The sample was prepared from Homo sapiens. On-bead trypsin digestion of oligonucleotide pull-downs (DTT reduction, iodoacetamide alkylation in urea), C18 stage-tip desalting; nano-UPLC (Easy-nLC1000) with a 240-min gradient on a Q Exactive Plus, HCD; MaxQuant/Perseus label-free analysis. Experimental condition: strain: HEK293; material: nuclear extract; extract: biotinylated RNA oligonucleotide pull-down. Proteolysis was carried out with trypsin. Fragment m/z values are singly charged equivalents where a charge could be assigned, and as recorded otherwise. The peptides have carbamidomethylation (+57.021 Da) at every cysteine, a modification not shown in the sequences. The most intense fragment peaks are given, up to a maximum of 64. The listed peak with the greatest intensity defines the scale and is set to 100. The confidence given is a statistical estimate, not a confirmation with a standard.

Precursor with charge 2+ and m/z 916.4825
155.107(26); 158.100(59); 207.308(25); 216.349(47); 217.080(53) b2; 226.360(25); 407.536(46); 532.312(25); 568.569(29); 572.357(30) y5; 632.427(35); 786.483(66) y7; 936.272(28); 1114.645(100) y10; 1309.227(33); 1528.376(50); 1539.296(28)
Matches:
* SELECVTNITLANVIR | probable, 90%
Molecular formula: C77H134N22O27S
Share of listed intensity explained: 35%
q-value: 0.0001
Protein match: Actin-binding protein WASF2 (WASF2, Q9Y6W5)
Protein's organism: Homo sapiens
Measured neutral mass: 1830.950 Da
Order taken from the database: S1-E2, L3-V6, T7-I9, T10-L11, A12-R16